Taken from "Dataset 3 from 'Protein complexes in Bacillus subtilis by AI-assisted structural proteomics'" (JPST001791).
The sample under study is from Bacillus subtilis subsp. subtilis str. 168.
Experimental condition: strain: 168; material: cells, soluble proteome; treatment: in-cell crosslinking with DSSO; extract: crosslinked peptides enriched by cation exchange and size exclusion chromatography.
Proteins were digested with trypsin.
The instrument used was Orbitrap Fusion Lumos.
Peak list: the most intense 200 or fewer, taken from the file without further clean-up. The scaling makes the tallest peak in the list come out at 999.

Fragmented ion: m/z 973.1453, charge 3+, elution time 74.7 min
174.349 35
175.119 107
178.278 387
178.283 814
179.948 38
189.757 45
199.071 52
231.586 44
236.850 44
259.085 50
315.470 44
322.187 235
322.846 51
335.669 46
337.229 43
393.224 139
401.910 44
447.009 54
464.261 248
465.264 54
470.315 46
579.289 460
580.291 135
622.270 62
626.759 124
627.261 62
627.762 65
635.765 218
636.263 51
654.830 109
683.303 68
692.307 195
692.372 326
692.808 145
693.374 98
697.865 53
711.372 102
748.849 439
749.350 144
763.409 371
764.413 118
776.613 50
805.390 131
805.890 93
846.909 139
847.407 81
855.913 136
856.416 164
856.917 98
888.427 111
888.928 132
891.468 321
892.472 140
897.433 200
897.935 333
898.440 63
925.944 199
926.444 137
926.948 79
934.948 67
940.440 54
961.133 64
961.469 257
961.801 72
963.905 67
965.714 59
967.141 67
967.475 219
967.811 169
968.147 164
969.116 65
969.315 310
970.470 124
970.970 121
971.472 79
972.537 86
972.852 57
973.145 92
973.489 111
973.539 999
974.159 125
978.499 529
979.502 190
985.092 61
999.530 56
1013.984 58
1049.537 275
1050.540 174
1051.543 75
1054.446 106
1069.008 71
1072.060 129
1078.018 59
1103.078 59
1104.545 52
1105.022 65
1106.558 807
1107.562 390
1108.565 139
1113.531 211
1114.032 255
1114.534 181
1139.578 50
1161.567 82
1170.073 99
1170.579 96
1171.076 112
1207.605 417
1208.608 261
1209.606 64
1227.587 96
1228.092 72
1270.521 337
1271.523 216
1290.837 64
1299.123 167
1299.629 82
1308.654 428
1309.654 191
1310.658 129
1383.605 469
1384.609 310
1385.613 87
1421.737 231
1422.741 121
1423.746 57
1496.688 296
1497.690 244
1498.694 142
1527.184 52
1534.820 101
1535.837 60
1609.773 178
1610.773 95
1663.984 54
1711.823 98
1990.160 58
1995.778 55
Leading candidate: KADFNYDAESEIIITTGASQAIDAAFR
Estimated confidence: firm, 99%
Elemental formula: C128H197N33O45
Matched intensity: 75%
Protein match: Probable N-acetyl-LL-diaminopimelate aminotransferase (dapX, P16524)
Protein positions: 81-107
Taxon: Bacillus subtilis
Measured neutral mass: 2916.414 Da
Residues the ladder does not order: K1-E9, S10-E11
Annotated peaks: 175.119 -> y1; 322.187 -> y2; 393.224 -> y3; 464.261 -> y4; 579.289 -> y5; 692.372 -> y6; 763.409 -> y7; 891.468 -> y8; 978.499 -> y9; 1049.537 -> y10; 1106.558 -> y11; 1207.605 -> y12; 1308.654 -> y13; 654.830 -> y13^2; 1421.737 -> y14; 711.372 -> y14^2; 1534.820 -> y15; 1054.446 -> b9; 1270.521 -> b11; 635.765 -> b11^2; 1383.605 -> b12; 692.307 -> b12^2; 1496.688 -> b13; 748.849 -> b13^2; 1609.773 -> b14; 805.390 -> b14^2; 855.913 -> b15^2; 934.948 -> b17^2; 970.470 -> b18^2; 1013.984 -> b19^2; 1078.018 -> b20^2; 1113.531 -> b21^2; 1170.073 -> b22^2; 1227.587 -> b23^2; 961.469 -> y9-NH3; 626.759 -> b11-H2O^2; 683.303 -> b12-H2O^2; 846.909 -> b15-H2O^2; 897.433 -> b16-H2O^2; 925.944 -> b17-H2O^2; 1069.008 -> b20-H2O^2; 1105.022 -> b21-NH3^2; 1161.567 -> b22-NH3^2; 967.141 -> p-H2O^3; 967.475 -> p-NH3^3; 973.145 -> p^3; 465.264 -> y4 iso1; 580.291 -> y5 iso1; 627.261 -> b11-H2O^2 iso1; 627.762 -> b11-H2O^2 iso2; 636.263 -> b11^2 iso1; 692.808 -> b12^2 iso1; 693.374 -> y6 iso1; 749.350 -> b13^2 iso1; 764.413 -> y7 iso1; 805.890 -> b14^2 iso1; 847.407 -> b15-H2O^2 iso1; 856.416 -> b15^2 iso1; 856.917 -> b15^2 iso2; 892.472 -> y8 iso1; 897.935 -> b16-H2O^2 iso1; 898.440 -> b16-H2O^2 iso2; 926.444 -> b17-H2O^2 iso1; 926.948 -> b17-H2O^2 iso2; 967.811 -> p-NH3^3 iso1; 968.147 -> p-NH3^3 iso2; 970.970 -> b18^2 iso1; 971.472 -> b18^2 iso2; 979.502 -> y9 iso1; 1050.540 -> y10 iso1; 1051.543 -> y10 iso2; 1107.562 -> y11 iso1; 1108.565 -> y11 iso2; 1114.032 -> b21^2 iso1; 1114.534 -> b21^2 iso2; 1170.579 -> b22^2 iso1; 1171.076 -> b22^2 iso2; 1208.608 -> y12 iso1; 1209.606 -> y12 iso2; 1228.092 -> b23^2 iso1; 1271.523 -> b11 iso1; 1309.654 -> y13 iso1; 1310.658 -> y13 iso2; 1384.609 -> b12 iso1; 1385.613 -> b12 iso2; 1422.741 -> y14 iso1; 1423.746 -> y14 iso2; 1497.690 -> b13 iso1; 1498.694 -> b13 iso2; 1610.773 -> b14 iso1